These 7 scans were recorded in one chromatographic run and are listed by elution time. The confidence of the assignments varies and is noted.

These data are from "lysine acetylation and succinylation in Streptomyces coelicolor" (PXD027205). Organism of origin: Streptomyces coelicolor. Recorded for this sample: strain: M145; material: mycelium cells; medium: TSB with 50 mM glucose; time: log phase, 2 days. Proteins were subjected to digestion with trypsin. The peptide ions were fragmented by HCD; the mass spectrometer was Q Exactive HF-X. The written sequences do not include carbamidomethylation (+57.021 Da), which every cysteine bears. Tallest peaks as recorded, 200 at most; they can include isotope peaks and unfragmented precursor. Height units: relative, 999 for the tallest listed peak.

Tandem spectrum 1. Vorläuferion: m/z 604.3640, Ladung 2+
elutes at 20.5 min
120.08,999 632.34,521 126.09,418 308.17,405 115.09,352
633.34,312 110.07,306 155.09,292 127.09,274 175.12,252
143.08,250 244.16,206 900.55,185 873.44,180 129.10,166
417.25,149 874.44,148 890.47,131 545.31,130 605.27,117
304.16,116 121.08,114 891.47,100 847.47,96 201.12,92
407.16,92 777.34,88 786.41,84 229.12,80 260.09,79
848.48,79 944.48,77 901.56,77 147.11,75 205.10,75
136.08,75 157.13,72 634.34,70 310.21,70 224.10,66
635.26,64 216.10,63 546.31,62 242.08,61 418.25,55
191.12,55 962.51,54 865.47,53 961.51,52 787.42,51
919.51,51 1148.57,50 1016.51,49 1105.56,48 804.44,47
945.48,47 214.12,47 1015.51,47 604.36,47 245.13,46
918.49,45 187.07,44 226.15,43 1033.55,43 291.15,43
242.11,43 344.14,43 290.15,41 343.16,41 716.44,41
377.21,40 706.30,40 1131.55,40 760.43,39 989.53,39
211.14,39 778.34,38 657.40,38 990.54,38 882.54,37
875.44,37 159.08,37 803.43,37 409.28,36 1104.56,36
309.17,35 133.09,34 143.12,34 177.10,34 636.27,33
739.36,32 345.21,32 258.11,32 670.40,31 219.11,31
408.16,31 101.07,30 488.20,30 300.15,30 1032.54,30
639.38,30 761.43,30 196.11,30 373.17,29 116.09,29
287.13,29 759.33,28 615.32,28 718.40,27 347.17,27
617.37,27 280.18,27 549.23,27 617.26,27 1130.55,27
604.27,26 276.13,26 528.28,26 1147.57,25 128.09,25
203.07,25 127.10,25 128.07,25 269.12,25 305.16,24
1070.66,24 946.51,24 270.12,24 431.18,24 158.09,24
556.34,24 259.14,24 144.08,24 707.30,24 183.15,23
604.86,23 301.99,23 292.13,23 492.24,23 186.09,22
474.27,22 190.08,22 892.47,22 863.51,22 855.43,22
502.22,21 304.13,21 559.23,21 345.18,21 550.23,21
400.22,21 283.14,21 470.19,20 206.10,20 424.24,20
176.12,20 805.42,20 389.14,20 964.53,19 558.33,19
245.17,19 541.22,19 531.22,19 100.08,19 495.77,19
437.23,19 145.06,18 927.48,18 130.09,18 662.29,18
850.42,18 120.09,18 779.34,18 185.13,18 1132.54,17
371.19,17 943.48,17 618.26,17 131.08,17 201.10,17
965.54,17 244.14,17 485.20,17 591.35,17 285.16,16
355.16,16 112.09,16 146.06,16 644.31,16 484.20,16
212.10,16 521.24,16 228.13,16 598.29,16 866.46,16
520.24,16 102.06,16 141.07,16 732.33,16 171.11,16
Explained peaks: y1 +K 147.11, y2 +P 244.16, y3 +T 345.21, y5 +VF 591.35, y8 +PLV 900.55, y9 +K(+42.01) 1070.66, b2 +HK(+42.01) 308.17, b5 +PLV 617.37, b6 +V 716.44, b7 +F 863.51, y1-H2O 129.10, y1-NH3 130.09, y2-H2O 226.15, y4-H2O 474.27, y8-H2O 882.54, b2-NH3 291.15, a2 280.18, precursor^2 604.36, int(PLV) 310.21, int(PLVV) 409.28, int(PLVVF) 556.34, int(PLVVFT) 657.40, H immonium 110.07, F immonium 120.08, K(ac)-NH3 immonium 126.09, K(ac) immonium 143.12, F immonium M+1 121.08, K(ac)-NH3 immonium M+1 127.10, y2 M+1 245.17, b2 M+1 309.17, y8 M+1 901.56
Proposed sequence: HK(+42.01)PLVVFTPK
Conf.: favoured, 80%
Next best: other (outside chance, 20%)

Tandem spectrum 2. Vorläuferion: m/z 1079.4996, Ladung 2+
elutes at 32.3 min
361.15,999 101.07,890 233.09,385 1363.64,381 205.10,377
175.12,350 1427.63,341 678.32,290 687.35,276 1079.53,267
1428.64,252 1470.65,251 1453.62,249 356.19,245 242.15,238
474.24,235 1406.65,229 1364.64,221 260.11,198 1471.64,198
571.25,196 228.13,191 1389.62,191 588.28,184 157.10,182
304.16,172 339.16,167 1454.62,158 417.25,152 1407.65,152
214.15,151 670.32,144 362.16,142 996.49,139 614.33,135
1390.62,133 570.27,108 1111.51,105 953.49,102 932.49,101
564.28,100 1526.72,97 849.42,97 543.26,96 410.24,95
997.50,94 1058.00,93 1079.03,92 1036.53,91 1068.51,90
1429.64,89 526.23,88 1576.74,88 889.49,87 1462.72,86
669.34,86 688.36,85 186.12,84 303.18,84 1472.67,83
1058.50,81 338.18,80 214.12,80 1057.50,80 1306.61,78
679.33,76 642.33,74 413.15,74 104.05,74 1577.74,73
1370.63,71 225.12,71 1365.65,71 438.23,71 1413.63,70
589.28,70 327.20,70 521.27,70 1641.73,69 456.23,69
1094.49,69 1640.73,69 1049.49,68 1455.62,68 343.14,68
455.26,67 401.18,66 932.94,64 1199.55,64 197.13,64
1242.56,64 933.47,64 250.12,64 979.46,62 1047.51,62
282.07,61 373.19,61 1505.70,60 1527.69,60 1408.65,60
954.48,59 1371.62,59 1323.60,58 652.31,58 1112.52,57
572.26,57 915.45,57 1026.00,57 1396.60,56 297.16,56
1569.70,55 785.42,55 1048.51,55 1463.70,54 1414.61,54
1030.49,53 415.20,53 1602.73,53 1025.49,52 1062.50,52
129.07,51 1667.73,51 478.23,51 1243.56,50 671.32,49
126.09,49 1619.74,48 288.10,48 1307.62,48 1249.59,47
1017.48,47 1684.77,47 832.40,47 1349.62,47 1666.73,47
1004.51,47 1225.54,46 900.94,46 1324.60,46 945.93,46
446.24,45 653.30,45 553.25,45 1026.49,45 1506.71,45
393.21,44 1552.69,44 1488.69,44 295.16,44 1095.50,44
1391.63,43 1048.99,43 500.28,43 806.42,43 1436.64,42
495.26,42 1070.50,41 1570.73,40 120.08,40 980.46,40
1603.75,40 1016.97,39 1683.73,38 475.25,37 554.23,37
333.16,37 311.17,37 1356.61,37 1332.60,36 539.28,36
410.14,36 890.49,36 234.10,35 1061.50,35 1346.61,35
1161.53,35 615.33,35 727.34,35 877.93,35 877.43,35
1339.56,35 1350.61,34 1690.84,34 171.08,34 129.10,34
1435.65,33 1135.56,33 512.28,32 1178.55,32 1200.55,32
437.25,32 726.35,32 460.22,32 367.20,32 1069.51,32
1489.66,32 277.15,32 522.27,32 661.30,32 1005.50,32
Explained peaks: y1 +R 175.12, y2 +E 304.16, y3 +L 417.25, y4 +M(+15.99) 564.28, y6 +K(+42.01)N(+0.98) 849.42, y7 +F 996.49, y8 +D 1111.51, y9 +M 1242.56, y10 +N 1356.61, y11 +G 1413.63, y12 +G 1470.65, y13 +V 1569.70, y14 +N 1683.73, b2 +TM 233.09, b3 +Q 361.15, b4 +L 474.24, b5 +N 588.28, b6 +V 687.35, b9 +GGN 915.45, y5-H2O 661.30, y6-CH4SO 785.42, y6-NH3 832.40, y7-CH4SO 932.49, y7-NH3 979.46, y8-CH4SO 1047.51, y8-NH3 1094.49, y9-CH4SO 1178.55, y9-NH3 1225.54, y10-NH3 1339.56, y11-CH4SO 1349.62, y11-NH3 1396.60, y12-NH3 1453.62, y13-CH4SO 1505.70, y13-NH3 1552.69, y14-CH4SO 1619.74, y14-NH3 1666.73, b3-H2O 343.14, b4-H2O 456.23, b5-H2O 570.27, b5-NH3 571.25, b6-H2O 669.34, b6-NH3 670.32, b7-H2O 726.35, b7-NH3 727.34, a2 205.10, a3 333.16, a4 446.24, precursor-NH3^2 1070.50, int(VG-CO) 129.10, int(VG) 157.10, int(NV-CO) 186.12, int(NV) 214.12, int(QL-CO) 214.15, int(LN) 228.13, int(QL) 242.15, int(MQ) 260.11, int(LNV) 327.20, int(QLN) 356.19, int(MQL) 373.19, int(QLNV) 455.26, Q immonium 101.07, M immonium 104.05, F immonium 120.08, K(ac)-NH3 immonium 126.09, b2 M+1 234.10, b3 M+1 362.16, b5-NH3 M+1 572.26, b5 M+1 589.28, b6-NH3 M+1 671.32, b6 M+1 688.36, y7-NH3 M+1 980.46, y7 M+1 997.50, y8-CH4SO M+1 1048.51, y8-NH3 M+1 1095.50, y8 M+1 1112.52, y9 M+1 1243.56, y11-CH4SO M+1 1350.61, y12-NH3 M+1 1454.62, y12-NH3 M+2 1455.62, y12 M+1 1471.64, y13-CH4SO M+1 1506.71, y14-NH3 M+1 1667.73
Proposed sequence: TMQLNVGGNMDFK(+42.01)N(+0.98)M(+15.99)LER via the M+1 peak
Conf.: probable, 90%
Next best: none

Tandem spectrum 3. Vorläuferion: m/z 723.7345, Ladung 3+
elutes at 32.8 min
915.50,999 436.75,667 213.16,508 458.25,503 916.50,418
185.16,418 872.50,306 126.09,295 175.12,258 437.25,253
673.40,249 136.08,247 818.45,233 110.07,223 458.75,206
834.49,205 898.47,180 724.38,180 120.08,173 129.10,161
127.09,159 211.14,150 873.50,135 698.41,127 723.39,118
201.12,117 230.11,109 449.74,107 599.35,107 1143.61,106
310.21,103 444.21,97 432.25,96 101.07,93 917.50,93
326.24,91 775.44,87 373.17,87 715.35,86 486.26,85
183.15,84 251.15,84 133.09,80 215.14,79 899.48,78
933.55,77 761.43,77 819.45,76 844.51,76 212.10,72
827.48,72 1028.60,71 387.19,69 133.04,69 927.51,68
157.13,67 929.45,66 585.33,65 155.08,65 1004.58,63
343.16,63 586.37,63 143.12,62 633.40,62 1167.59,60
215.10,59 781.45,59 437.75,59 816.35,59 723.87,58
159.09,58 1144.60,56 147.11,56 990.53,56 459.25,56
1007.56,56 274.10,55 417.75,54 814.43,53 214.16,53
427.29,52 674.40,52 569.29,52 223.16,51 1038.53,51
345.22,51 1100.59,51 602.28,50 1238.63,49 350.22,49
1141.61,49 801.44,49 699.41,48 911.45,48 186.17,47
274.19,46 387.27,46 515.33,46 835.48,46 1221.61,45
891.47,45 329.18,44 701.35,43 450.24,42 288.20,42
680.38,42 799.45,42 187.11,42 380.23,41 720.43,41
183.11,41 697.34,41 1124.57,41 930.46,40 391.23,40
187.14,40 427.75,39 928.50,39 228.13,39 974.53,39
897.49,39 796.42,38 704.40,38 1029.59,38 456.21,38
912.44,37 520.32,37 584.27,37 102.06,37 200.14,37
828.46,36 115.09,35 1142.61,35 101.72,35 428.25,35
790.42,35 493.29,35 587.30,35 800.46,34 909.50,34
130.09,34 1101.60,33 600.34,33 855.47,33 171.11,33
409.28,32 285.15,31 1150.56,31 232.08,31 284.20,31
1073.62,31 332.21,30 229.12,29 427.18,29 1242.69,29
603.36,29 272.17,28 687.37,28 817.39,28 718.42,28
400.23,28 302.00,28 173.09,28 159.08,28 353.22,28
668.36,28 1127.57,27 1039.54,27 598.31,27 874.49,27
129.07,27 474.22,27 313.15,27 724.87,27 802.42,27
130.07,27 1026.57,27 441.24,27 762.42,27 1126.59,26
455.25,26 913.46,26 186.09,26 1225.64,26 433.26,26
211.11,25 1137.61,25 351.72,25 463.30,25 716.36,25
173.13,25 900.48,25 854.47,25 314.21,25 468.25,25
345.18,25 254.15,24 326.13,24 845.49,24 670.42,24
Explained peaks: y1 +R 175.12, y2 +L 288.20, y3 +G 345.22, y4 +S 432.25, y5 +K(+43.01) 603.36, y6 +T 704.40, y7 +G 761.43, y8 +G 818.45, y9 +P 915.50, y9^2 458.25, y10 +L 1028.60, y11 +D 1143.61, y12 +V 1242.69, b2 +IV 213.16, b3 +I 326.24, b4 +T 427.29, b6 +GD 599.35, b7 +V 698.41, b8 +T 799.45, b9 +Q 927.51, b11 +VD 1141.61, y9-H2O 897.49, y9-NH3 898.47, y9-NH3^2 449.74, y11-NH3 1126.59, y12-NH3 1225.64, y18-H2O^2 913.46, b4-H2O 409.28, b8-H2O 781.45, b9-H2O 909.50, b11-NH3 1124.57, a2 185.16, int(PGG) 212.10, int(TGD) 274.10, int(PGGT) 313.15, int(VIT) 314.21, int(VTQ) 329.18, int(QVD) 343.16, int(TGDV) 373.17, int(ITGD) 387.19, int(DVTQ) 444.21, Q immonium 101.07, a2 M+1 186.17, b2 M+1 214.16, y4 M+1 433.26, y9-NH3^2 M+1 450.24, y9^2 M+1 458.75, y9^2 M+2 459.25, b8 M+1 800.46, y8 M+1 819.45, y9-NH3 M+1 899.48, y9-NH3 M+2 900.48, y9 M+1 916.50, y9 M+2 917.50, b11 M+1 1142.61
Proposed sequence: IVITGDVTQVDLPGGTK(+43.01)SGLR
Conf.: probable, 90%
Next best: none

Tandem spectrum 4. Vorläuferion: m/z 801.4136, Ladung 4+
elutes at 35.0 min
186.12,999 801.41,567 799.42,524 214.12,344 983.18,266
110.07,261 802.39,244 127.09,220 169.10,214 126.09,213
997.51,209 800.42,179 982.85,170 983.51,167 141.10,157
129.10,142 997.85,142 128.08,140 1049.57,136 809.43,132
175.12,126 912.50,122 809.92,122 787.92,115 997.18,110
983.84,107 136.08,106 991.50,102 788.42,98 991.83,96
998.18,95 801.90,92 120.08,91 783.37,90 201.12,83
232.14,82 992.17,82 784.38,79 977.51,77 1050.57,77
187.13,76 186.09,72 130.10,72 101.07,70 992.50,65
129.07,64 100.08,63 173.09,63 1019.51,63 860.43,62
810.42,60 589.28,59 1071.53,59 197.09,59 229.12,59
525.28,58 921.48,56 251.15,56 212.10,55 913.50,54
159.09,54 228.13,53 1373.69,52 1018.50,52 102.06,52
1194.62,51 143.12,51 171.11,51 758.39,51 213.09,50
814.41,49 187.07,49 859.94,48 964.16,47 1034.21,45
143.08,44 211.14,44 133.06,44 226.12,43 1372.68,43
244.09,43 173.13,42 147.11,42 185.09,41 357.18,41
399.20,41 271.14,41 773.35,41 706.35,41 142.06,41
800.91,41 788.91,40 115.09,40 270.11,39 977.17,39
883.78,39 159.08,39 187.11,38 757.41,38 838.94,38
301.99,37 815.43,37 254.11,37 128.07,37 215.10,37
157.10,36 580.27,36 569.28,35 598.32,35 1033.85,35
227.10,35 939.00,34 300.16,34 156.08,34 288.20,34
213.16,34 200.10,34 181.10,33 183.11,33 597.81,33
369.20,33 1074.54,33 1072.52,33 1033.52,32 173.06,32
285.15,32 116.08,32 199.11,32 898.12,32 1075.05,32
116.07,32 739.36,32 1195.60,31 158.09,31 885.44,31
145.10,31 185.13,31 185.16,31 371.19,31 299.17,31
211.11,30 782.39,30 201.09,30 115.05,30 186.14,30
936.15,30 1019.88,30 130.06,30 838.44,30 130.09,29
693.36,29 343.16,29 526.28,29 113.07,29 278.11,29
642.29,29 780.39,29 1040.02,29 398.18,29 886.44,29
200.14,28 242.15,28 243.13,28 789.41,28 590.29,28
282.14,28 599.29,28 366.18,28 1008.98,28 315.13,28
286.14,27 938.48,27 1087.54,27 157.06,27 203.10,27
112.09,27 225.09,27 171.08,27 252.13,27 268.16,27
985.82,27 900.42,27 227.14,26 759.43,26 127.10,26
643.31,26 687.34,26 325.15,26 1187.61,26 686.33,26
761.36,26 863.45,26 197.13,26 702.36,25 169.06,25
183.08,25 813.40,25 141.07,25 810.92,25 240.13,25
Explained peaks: y1 +R 175.12, y2 +G 232.14, y3 +H 369.20, y5 +GY 589.28, y6 +I 702.36, y7 +P 799.42, y9 +HL 1049.57, y9^2 525.28, y13^2 809.43, y14^2 +T 859.94, y21^2 1194.62, y26^3 997.18, b2 +NV 214.12, b3 +G 271.14, b4 +Q 399.20, b8 912.50, b13^2 686.33, y1-NH3 158.09, y7-NH3 782.39, y17-NH3^2 1008.98, b2-NH3 197.09, b3-NH3 254.11, a2 186.12, precursor^4 801.41, int(AA-CO) 115.09, int(VG-CO) 129.10, int(AA) 143.08, int(IG-CO) 143.12, int(VG) 157.10, int(DA-CO) 159.08, int(IG) 171.11, int(SL-CO) 173.13, int(TP-H2O) 181.10, int(SL-H2O) 183.11, int(PD-CO) 185.09, int(GQ) 186.09, int(DA) 187.07, int(TP) 199.11, int(SL) 201.12, int(LP) 211.14, int(PN) 212.10, int(PD) 213.09, int(QI) 242.15, int(HL) 251.15, int(PIG) 268.16, int(VGQ) 285.15, int(GQI) 299.17, int(PNWK(+43.01)) 569.28, Q immonium 101.07, H immonium 110.07, R-NH3 immonium 112.09, F immonium 120.08, Y immonium 136.08, W immonium 159.09, y5 M+1 590.29, y7 M+1 800.42, b8 M+1 913.50, y26^3 M+1 997.51, y26^3 M+2 997.85, y26^3 M+3 998.18, y9 M+1 1050.57
Proposed sequence: NVGQIFRPDAADSLTPNWK(+43.01)HLPIGYHGR
Conf.: outside chance, 35%
Next best: other (favoured, 65%)

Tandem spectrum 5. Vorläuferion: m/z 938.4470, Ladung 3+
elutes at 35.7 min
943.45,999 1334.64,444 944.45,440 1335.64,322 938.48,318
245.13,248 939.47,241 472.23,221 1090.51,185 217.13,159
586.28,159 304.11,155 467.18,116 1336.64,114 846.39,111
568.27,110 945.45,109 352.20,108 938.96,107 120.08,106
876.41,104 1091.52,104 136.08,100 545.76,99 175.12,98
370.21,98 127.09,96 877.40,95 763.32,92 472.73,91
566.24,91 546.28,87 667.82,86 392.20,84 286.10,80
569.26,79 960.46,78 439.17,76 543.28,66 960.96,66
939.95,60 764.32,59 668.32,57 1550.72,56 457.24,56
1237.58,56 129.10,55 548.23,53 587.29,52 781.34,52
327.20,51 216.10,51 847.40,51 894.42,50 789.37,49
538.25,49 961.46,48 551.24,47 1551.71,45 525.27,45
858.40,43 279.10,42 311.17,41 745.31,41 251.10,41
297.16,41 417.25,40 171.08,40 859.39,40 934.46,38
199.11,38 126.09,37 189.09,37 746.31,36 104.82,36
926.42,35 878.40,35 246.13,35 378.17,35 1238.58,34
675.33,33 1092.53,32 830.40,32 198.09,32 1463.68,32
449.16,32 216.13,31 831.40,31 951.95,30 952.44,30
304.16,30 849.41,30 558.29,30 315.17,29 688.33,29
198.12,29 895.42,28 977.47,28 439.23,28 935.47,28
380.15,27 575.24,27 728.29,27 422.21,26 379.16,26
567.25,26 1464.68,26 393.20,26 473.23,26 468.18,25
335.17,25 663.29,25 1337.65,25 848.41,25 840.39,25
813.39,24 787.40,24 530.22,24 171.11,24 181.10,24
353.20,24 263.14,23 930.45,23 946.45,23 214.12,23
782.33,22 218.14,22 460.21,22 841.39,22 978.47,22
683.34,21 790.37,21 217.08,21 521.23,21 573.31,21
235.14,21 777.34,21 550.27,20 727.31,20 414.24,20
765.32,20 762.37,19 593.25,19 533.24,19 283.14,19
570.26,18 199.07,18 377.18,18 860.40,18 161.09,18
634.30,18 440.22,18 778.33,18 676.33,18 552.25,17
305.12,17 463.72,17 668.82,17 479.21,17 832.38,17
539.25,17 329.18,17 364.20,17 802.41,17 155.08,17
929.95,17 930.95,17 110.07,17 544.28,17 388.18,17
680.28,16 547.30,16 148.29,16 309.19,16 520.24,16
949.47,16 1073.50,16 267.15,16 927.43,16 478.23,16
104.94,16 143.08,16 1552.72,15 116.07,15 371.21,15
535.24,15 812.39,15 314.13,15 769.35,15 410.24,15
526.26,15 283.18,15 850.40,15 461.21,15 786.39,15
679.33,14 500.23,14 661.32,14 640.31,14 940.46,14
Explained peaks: y1 +R 175.12, y2 +E 304.16, y3 +I 417.25, y5 +EE 675.33, y6 +N 789.37, y7 +G 846.39, y8 +P 943.45, y8^2 472.23, y9 +F 1090.51, y9^2 545.76, y10 +F 1237.58, y11 +P 1334.64, y11^2 667.82, y12 +E 1463.68, y13 +S 1550.72, b2 +ST 189.09, b3 +D 304.11, b4 +Y 467.18, b5 +V 566.24, b7 +NT 781.34, b8 +I 894.42, y8-NH3 926.42, y8-NH3^2 463.72, y9-NH3 1073.50, b2-H2O 171.08, b3-H2O 286.10, b4-H2O 449.16, b5-H2O 548.23, b7-H2O 763.32, b8-H2O 876.41, a2 161.09, a5 538.25, int(PG-CO) 127.09, int(PG) 155.08, int(PT-CO) 171.11, int(PT-H2O) 181.10, int(NT-H2O) 198.09, int(TD-H2O) 199.07, int(PT) 199.11, int(VN) 214.12, int(NT) 216.10, int(TD) 217.08, int(PF-CO) 217.13, int(YV-CO) 235.14, int(PF) 245.13, int(DY-CO) 251.10, int(YV) 263.14, int(DY) 279.10, int(VNT-H2O) 297.16, int(NTI-H2O) 311.17, int(SEP) 314.13, int(VNT) 315.17, int(NTI) 329.18, int(YVN) 377.18, int(DYV) 378.17, int(TDY) 380.15, int(PFF) 392.20, int(YVNT) 478.23, int(TDYV) 479.21, F immonium 120.08, K(ac)-NH3 immonium 126.09, Y immonium 136.08, int(PF-CO) M+1 218.14, int(PF) M+1 246.13, b3 M+1 305.12, int(PFF) M+1 393.20, b4 M+1 468.18, y8^2 M+1 472.73, y8^2 M+2 473.23, a5 M+1 539.25, b5 M+1 567.25, y11^2 M+1 668.32, y11^2 M+2 668.82, b7 M+1 782.33, y6 M+1 790.37, y7 M+1 847.40, y7 M+2 848.41, b8 M+1 895.42, y8-NH3 M+1 927.43, y8 M+1 944.45, y8 M+2 945.45, y8 M+3 946.45, y9 M+1 1091.52, y9 M+2 1092.53, y10 M+1 1238.58, y11 M+1 1335.64, y11 M+2 1336.64, y11 M+3 1337.65, y12 M+1 1464.68, y13 M+1 1551.71, y13 M+2 1552.72
Proposed sequence: STDYVNTIPTK(+42.01)SEPFFPGNEEIER via the M+1 peak
Conf.: secure, 99%
Next best: none

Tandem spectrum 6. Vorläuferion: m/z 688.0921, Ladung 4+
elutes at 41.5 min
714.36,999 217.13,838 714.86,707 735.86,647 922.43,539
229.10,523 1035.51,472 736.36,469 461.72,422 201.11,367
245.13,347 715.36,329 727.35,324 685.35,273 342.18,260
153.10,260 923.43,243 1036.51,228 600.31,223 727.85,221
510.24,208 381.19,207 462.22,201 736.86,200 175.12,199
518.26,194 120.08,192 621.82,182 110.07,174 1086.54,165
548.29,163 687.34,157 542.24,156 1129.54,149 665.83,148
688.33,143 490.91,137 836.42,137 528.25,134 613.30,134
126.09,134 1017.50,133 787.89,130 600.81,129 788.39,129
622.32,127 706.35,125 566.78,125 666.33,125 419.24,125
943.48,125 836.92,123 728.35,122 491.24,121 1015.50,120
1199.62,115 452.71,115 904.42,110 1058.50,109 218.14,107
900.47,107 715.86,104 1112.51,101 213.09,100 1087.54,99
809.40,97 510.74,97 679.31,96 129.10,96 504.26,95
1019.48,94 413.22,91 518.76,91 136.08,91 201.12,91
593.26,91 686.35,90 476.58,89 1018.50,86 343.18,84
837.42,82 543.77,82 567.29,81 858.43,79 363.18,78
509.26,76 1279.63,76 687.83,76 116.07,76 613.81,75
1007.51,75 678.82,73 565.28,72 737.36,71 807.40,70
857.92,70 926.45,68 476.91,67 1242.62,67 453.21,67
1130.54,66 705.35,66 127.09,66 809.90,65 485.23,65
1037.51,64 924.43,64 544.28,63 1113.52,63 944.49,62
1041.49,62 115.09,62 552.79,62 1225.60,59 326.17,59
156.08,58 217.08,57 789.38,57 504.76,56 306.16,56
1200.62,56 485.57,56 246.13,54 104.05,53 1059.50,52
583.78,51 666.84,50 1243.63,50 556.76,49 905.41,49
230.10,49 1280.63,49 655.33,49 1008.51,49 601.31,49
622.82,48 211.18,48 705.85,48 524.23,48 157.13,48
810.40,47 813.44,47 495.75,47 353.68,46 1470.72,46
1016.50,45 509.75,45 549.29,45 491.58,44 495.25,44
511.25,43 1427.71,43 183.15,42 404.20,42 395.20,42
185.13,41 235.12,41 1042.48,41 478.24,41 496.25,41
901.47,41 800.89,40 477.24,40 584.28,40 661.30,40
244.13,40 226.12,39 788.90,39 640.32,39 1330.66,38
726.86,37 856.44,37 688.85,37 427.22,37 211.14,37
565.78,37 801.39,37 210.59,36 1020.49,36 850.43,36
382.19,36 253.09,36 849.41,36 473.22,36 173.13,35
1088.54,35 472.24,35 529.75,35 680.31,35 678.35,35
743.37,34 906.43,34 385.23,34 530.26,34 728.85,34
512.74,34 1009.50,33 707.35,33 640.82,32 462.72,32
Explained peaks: no assignments
Proposed sequence: no reliable match

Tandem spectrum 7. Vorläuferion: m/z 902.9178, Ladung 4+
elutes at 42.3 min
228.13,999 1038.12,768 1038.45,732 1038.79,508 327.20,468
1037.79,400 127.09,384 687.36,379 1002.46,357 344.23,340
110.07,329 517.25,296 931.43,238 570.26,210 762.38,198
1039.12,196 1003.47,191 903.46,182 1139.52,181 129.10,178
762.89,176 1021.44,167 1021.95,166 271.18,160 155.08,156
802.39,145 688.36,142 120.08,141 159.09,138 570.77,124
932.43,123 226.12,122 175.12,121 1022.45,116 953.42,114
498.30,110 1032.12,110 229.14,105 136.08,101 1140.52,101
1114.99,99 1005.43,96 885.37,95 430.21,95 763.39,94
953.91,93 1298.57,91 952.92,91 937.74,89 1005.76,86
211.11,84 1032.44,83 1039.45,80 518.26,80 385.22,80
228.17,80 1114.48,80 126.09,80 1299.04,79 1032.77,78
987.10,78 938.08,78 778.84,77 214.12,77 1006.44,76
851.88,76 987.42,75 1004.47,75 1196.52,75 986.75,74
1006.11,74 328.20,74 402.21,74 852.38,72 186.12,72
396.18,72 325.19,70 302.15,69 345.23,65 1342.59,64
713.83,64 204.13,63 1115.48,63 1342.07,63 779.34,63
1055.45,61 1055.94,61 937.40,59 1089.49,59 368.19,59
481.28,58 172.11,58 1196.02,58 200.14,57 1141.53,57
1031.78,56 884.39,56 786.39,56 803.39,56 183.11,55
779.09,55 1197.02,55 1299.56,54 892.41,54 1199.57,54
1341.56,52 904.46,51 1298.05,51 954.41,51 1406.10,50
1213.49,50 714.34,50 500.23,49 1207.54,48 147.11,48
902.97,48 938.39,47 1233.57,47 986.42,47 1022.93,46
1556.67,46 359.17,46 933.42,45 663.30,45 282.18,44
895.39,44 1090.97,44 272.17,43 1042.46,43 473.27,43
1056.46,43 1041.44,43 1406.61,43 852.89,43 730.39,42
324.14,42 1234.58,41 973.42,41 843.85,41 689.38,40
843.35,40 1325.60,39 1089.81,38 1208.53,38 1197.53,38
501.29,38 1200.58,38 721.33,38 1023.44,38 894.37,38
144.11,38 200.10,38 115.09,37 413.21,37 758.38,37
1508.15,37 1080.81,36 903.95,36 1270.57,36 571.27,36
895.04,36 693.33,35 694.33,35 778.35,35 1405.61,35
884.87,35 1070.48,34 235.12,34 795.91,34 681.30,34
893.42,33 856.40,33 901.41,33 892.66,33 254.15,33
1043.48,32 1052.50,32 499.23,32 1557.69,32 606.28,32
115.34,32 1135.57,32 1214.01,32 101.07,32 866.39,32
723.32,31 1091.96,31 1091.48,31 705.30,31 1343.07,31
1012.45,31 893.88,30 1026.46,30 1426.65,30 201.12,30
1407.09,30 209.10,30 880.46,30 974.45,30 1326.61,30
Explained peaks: y1 +R 175.12, y4 +PNM 517.25, y6 +GL 687.36, y7 +D 802.39, y8 +E 931.43, y9 +A 1002.46, y10 +H 1139.52, y10^2 570.26, y11 +W 1325.60, y11^2 663.30, y12 +T 1426.65, y12^2 713.83, y13^2 +E 778.35, y14^2 +F 851.88, y16^2 +SD 952.92, y17^2 +H 1021.44, y17^3 681.30, y18^2 +W 1114.48, y19^2 +Y 1196.02, y21^2 +GF 1298.05, y22^2 +S 1341.56, y24^2 +GA 1405.61, y24^3 937.40, y25^3 +F 986.42, y26^3 +G 1005.43, y27^3 +P 1037.79, b2 +IN 228.13, b3 +V 327.20, y4-NH3 500.23, b2-NH3 211.11, a2 200.14, int(PG-CO) 127.09, int(PG) 155.08, int(NV-CO) 186.12, int(HA) 209.10, int(NV) 214.12, int(PGF) 302.15, int(WH) 324.14, int(K(+42.01)PG) 325.19, int(PGFG) 359.17, int(PGFGA) 430.21, int(NVK(+42.01)P) 481.28, H immonium 110.07, F immonium 120.08, K(ac)-NH3 immonium 126.09, Y immonium 136.08, W immonium 159.09, b2 M+1 229.14, b3 M+1 328.20, y4 M+1 518.26, y10^2 M+1 570.77, y10^2 M+2 571.27, y6 M+1 688.36, y12^2 M+1 714.34, y7 M+1 803.39, y14^2 M+1 852.38, y14^2 M+2 852.89, y8 M+1 932.43, y24^3 M+1 937.74, y24^3 M+2 938.08, y16^2 M+1 953.42, y16^2 M+2 953.91, y16^2 M+3 954.41, y9 M+1 1003.47, y9 M+2 1004.47, y26^3 M+1 1005.76, y17^2 M+1 1021.95, y17^2 M+2 1022.45, y27^3 M+1 1038.12, y27^3 M+2 1038.45, y27^3 M+3 1038.79, y18^2 M+1 1114.99, y18^2 M+2 1115.48, y10 M+1 1140.52, y10 M+2 1141.53, y19^2 M+1 1196.52, y19^2 M+2 1197.02, y19^2 M+3 1197.53, y11 M+1 1326.61, y22^2 M+1 1342.07, y22^2 M+2 1342.59
Proposed sequence: INVK(+42.01)PGFGASGFYWHSDFETWHAEDGLPNMR via the M+1 peak
Conf.: secure, 99%
Next best: none